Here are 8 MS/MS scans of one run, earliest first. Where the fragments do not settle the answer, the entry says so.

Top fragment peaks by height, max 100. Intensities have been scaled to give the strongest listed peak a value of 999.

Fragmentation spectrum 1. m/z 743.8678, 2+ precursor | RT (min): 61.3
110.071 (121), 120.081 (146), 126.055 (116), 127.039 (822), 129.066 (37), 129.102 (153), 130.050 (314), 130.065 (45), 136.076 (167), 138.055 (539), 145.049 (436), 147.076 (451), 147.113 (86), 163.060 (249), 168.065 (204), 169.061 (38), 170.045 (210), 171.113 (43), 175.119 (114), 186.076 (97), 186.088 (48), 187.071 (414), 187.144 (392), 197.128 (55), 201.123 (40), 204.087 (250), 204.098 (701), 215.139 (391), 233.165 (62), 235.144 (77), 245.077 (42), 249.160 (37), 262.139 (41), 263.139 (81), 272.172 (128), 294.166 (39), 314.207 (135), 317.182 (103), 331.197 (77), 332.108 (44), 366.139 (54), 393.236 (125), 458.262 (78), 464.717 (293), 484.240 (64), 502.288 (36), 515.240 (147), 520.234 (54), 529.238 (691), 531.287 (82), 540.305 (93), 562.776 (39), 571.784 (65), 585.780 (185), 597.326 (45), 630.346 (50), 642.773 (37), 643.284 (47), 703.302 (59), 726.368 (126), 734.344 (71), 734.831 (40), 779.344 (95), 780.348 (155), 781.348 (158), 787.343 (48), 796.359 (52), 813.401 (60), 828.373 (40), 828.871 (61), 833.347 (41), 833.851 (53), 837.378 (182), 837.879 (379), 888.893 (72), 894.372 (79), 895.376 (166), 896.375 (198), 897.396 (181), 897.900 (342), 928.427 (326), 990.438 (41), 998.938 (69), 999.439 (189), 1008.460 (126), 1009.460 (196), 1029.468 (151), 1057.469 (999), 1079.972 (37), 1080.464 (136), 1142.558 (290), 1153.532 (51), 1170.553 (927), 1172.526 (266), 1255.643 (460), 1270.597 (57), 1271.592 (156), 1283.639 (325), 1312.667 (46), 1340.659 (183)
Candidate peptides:
#1 RHVFGESDELIGQ, probability 99%
Intensity explained: 45%; Taxon: Bos taurus; Precursor neutral mass: 1485.721 Da
Assigned peaks: b9 at 1057.469, b10 at 1170.553, y2 at 204.098, b9++ at 529.238, a11 at 1255.643, y1 at 147.076, y2-NH3 at 187.071, b8 at 928.427, b11 at 1283.639, y1-NH3 at 130.050, b8++ at 464.717, a10 at 1142.558, b10++ at 585.780, b12 at 1340.659, a9 at 1029.468, imm F at 120.081, b6 at 726.368, b3 at 393.236, imm H at 110.071, y3 at 317.182, b4 at 540.305, b7 at 813.401, b9-H2O++ at 520.234, b10-NH3 at 1153.532, y2-H2O at 186.088, a12 at 1312.667, b5 at 597.326, int ESD at 332.108, b2 at 294.166, y1-H2O at 129.066

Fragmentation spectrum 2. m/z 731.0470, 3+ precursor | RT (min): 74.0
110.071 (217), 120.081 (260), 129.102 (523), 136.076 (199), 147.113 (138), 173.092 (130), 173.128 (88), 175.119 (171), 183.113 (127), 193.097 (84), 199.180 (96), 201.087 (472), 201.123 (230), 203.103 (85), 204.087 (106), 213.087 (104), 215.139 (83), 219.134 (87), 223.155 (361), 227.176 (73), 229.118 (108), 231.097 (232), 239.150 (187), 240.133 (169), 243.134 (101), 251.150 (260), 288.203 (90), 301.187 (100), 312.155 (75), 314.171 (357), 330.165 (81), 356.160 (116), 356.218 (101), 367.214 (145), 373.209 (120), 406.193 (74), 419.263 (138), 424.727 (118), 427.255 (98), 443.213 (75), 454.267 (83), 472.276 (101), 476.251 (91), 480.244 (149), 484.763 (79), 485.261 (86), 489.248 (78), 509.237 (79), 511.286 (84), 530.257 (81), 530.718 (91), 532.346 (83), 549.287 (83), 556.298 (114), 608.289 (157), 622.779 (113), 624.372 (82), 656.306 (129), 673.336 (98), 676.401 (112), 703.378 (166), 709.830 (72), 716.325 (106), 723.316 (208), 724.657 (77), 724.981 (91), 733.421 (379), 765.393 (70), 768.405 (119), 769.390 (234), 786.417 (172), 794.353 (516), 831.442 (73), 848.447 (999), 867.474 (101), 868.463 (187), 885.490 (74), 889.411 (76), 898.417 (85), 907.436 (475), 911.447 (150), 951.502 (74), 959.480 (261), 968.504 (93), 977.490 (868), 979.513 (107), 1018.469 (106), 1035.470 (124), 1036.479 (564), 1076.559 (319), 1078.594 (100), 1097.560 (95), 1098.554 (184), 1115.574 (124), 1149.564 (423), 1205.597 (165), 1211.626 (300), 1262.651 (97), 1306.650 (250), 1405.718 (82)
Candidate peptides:
#1 QKGPDFLVTEVEN(deam)GGSLGSKK, probability 99%
Intensity explained: 50%; Precursor neutral mass: 2190.119 Da
Assigned peaks: y9 at 848.447, y10 at 977.490, y1-H2O at 129.102, y8 at 733.421, y11 at 1076.559, y10-H2O at 959.480, b2-H2O++ at 120.081, y13 at 1306.650, b7-NH3 at 769.390, int TE at 231.097, int VT at 201.123, b8-NH3 at 868.463, b2-H2O at 239.150, b10-NH3 at 1098.554, b7 at 786.417, b2-NH3 at 240.133, y12 at 1205.597, y10-H2O++ at 480.244, y8++ at 367.214, y4 at 419.263, y1 at 147.113, b6-NH3 at 656.306, int VT-H2O at 183.113, b10 at 1115.574, b7-H2O at 768.405, y9++ at 424.727, y7 at 676.401, int EV at 229.118, int PD at 213.087, b8-H2O at 867.474, y6-H2O++ at 301.187, b6 at 673.336, b10-H2O at 1097.560, int VT-CO at 173.128, b9-H2O++ isotope at 485.261, int TE-CO at 203.103, y5 at 532.346, b10-H2O++ at 549.287, y14 at 1405.718, int VTE at 330.165, b9-H2O++ at 484.763, b5-NH3 at 509.237, y10++ at 489.248, int VTE-H2O at 312.155, b8 at 885.490

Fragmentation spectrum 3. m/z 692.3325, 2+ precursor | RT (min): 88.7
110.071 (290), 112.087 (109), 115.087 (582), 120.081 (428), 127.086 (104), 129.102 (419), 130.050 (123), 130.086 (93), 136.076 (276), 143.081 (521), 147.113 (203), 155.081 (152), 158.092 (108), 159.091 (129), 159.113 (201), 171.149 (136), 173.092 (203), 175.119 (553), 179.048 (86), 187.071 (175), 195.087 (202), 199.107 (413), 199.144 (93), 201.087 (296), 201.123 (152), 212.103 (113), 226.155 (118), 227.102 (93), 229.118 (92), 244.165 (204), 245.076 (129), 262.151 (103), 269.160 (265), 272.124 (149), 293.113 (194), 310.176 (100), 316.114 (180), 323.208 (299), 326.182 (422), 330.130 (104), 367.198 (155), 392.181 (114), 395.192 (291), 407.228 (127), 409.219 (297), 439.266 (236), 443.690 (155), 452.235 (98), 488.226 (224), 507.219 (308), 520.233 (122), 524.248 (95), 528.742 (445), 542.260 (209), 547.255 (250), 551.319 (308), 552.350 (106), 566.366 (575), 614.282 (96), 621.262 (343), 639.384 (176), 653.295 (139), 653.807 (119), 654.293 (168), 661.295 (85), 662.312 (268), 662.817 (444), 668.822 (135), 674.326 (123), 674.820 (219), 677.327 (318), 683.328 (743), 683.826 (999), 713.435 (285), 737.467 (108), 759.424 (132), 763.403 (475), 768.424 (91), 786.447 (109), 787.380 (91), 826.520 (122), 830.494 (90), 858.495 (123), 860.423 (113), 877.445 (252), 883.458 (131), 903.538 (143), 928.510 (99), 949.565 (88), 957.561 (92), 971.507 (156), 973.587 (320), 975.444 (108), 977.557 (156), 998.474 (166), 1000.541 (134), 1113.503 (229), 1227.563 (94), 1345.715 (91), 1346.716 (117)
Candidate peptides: unknown
Precursor neutral mass: 1382.650 Da

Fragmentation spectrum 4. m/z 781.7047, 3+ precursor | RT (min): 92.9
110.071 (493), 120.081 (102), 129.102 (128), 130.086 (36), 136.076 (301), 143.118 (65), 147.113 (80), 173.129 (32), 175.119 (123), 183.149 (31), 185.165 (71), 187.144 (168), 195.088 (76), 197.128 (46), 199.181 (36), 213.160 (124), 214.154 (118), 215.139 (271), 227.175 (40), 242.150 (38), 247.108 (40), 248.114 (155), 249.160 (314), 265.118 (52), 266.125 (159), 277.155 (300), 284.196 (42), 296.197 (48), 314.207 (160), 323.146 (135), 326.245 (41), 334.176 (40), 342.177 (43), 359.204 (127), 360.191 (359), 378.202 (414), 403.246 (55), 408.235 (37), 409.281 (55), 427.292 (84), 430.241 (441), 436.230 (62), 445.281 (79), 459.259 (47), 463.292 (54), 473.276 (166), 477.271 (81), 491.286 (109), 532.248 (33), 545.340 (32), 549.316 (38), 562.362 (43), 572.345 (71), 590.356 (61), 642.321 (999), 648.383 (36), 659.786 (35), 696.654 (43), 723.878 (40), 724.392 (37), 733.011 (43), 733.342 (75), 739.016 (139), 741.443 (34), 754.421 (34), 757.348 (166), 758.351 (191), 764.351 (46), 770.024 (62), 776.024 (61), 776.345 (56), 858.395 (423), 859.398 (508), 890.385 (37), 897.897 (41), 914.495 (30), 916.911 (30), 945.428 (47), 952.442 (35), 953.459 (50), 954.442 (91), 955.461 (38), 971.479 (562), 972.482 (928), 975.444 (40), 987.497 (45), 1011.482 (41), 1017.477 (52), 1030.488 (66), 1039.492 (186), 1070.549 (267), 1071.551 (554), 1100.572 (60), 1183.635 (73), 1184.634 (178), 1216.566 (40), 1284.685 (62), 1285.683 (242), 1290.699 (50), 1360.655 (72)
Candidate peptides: no peptide assigned
Precursor neutral mass: 2342.092 Da

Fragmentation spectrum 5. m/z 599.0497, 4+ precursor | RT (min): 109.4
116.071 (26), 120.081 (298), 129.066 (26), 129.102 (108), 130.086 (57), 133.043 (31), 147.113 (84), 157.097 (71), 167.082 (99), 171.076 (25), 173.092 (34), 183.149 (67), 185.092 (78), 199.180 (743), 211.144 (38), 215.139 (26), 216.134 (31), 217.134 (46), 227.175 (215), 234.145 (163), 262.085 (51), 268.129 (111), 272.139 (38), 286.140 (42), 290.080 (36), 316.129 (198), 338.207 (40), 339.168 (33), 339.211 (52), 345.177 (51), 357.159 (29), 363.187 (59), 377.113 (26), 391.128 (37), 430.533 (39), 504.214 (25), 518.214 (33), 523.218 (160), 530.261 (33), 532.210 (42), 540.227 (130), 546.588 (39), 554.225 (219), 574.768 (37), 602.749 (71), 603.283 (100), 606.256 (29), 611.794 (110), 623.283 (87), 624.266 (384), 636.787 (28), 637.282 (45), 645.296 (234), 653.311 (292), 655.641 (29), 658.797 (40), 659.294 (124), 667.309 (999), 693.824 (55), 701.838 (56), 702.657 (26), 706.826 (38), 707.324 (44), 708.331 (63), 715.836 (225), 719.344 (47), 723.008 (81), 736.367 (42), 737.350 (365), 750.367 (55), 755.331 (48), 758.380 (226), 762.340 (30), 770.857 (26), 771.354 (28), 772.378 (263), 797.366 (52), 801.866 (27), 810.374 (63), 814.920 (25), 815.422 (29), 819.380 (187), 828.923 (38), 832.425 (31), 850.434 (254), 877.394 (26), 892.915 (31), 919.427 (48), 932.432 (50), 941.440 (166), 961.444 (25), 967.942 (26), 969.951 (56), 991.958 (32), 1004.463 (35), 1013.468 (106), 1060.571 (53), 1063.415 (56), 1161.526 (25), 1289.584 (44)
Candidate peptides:
#1 IIPSTPFPQEGQPLILTC(cam)ESK with a calcium ion in place of two protons (+37.947 Da); the site is not settled, probability 90%
Taxon: Bos taurus; Precursor neutral mass: 2392.170 Da
Assigned peaks: a2 at 199.180, y5 at 624.266, y6 at 737.350, imm F at 120.081, y7 at 850.434, b2 at 227.175, y14++ at 819.380, y16++ at 941.440, y2 at 234.145, y4 at 523.218, int PST-H2O at 268.129, y1-H2O at 129.102, y1 at 147.113, y14-H2O++ at 810.374, y3 at 363.187, y1-NH3 at 130.086, y9 at 1060.571, y3-H2O at 345.177, y16-H2O++ at 932.432, y6-H2O at 719.344, y12++ isotope at 707.324, int PST at 286.140, y12++ at 706.826, int TC(cam)E at 391.128, y3-H2O++ at 173.092, int PSTPF at 530.261, y17++ at 991.958, imm C(cam) at 133.043, y2-H2O at 216.134, y15++ at 892.915, y7-H2O at 832.425, y13-NH3++ at 762.340, y5-H2O at 606.256, y13++ isotope at 771.354, int C(cam)ES at 377.113, y13++ at 770.857, int LTC(cam)E at 504.214

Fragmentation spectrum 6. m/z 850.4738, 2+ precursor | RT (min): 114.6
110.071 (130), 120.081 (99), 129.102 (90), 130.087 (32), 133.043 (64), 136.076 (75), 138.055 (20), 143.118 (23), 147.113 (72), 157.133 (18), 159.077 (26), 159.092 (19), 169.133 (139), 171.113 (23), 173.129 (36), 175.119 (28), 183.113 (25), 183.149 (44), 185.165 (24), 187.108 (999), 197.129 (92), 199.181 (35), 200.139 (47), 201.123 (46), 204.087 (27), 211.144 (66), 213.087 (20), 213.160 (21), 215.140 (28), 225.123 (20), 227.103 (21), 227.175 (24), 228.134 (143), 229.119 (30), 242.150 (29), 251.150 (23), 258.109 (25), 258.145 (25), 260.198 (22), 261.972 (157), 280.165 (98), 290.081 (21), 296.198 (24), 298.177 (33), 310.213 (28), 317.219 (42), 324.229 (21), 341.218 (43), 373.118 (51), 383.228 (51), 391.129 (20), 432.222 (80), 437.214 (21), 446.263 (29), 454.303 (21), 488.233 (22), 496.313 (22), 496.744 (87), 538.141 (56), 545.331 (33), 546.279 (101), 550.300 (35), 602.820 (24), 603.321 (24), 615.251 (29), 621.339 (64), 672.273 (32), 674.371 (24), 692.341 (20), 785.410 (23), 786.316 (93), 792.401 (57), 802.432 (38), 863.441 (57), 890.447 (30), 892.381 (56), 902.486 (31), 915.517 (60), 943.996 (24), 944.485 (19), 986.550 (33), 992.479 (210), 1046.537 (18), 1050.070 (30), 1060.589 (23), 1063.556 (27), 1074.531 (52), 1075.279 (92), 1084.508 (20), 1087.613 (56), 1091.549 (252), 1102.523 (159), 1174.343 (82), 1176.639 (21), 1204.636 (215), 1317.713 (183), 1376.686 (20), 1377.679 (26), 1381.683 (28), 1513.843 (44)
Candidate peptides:
#1 HIADLAGNAEVILPVPA, probability 99%
Intensity explained: 56%; Taxon: Bos taurus; Precursor neutral mass: 1698.933 Da
Assigned peaks: y2 at 187.108, b11 at 1091.549, b12 at 1204.636, b10 at 992.479, b13 at 1317.713, int PV-CO at 169.133, imm H at 110.071, b11++ at 546.279, int PV at 197.129, b10++ at 496.744, b9++ at 432.222, int LP at 211.144, b6 at 621.339, b9 at 863.441, b8 at 792.401, b11-NH3 at 1074.531, y4 at 383.228, int DL-CO at 201.123, b15 at 1513.843, int LP-CO at 183.149, int IL-CO at 199.181, b5 at 550.300, int DL at 229.119, int LAG at 242.150, int LPV at 310.213, a11 at 1063.556, int IL at 227.175, b6-H2O at 603.321, int VI-CO at 185.165, b12++ at 602.820, b2 at 251.150, b10-NH3++ at 488.233, y5 at 496.313, int VI at 213.160, int ILP at 324.229, b4 at 437.214, a12 at 1176.639

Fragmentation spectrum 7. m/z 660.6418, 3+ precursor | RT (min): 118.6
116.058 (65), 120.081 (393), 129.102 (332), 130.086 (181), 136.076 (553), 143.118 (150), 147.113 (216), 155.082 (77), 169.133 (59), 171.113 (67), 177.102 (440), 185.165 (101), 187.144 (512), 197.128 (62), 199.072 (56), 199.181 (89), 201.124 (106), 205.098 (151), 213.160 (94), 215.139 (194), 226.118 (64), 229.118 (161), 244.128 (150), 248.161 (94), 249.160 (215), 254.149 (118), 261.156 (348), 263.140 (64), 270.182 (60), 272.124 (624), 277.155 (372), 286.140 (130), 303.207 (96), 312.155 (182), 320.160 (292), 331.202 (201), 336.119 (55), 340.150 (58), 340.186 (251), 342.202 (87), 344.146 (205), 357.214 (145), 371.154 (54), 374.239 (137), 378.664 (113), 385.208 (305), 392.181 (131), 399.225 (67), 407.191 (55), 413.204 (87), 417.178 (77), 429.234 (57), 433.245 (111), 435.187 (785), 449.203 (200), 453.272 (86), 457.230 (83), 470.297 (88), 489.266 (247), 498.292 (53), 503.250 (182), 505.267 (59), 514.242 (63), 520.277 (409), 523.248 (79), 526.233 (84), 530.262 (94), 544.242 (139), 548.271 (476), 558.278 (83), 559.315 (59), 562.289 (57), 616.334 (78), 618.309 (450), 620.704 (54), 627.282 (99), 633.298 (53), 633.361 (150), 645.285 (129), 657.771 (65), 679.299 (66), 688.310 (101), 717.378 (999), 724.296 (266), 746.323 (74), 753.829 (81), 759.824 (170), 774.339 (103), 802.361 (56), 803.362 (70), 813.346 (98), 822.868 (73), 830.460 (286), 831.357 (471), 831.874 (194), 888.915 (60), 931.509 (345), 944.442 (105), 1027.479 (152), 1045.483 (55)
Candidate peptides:
#1 GFLGVMPAYSAAEDALTTK with a calcium ion in place of two protons (+37.947 Da); the site is not settled, probability 40%
Precursor neutral mass: 1978.904 Da
Assigned peaks: y8-NH3++ at 435.187, imm Y at 136.076, a2 at 177.102, imm F at 120.081, y1-H2O at 129.102, y1 at 147.113, y3-H2O at 331.202, y16++ at 831.874, y1-NH3 at 130.086, b2 at 205.098, y13++ at 688.310, y2 at 248.161, y14++ at 753.829, y16-H2O++ at 822.868, y15++ at 803.362, y13-H2O++ at 679.299, int LGV at 270.182

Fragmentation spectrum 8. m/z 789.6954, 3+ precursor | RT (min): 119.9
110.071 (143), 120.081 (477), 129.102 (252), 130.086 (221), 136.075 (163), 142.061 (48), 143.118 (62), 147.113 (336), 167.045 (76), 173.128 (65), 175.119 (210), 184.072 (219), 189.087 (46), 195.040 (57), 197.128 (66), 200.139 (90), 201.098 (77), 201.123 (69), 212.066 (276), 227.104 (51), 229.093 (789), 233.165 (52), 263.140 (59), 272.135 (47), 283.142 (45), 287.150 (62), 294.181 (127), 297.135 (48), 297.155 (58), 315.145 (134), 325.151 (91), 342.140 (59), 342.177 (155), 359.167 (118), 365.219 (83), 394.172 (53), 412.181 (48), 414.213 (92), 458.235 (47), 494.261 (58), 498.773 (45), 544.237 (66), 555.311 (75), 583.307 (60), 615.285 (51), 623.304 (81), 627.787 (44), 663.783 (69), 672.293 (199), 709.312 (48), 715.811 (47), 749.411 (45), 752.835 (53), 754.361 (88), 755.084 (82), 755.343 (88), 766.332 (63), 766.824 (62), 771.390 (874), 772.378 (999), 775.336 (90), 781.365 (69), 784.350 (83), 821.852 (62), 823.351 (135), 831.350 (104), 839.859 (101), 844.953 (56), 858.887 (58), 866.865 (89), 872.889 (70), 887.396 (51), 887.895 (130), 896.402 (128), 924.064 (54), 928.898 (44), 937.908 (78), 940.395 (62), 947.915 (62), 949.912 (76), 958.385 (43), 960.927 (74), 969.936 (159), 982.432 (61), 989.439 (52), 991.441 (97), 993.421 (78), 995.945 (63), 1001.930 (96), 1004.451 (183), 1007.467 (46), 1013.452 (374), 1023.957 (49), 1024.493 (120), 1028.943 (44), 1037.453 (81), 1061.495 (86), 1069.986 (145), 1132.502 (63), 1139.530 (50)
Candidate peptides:
#1 NNLSFIETSALDSTNVEEAFK plus a potassium ion in place of a proton (+37.956 Da), site not determined, probability 90%
Taxon: Bos taurus; Precursor neutral mass: 2366.064 Da
Assigned peaks: b2 at 229.093, imm F at 120.081, y18++ at 1013.452, y1 at 147.113, b2-NH3 at 212.066, y1-H2O at 129.102, y1-NH3 at 130.086, y18-H2O++ at 1004.451, y17++ at 969.936, b3 at 342.177, y19++ at 1069.986, y16-NH3++ at 887.895, y16++ at 896.402, y2 at 294.181, y9 at 1024.493, y15-NH3++ at 831.350, y15++ at 839.859, b3-NH3 at 325.151, y19-NH3++ at 1061.495, y3 at 365.219, y5 at 623.304, a2 at 201.098, y17-H2O++ at 960.927, y4 at 494.261, y16-H2O++ at 887.396, y10 at 1139.530, b4-NH3 at 412.181, y9-NH3 at 1007.467

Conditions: The biological source of the sample is Bos taurus. The sample: material: rod outer segment membranes. Protease for the digest: trypsin. These are HCD spectra acquired on Orbitrap Exploris 480.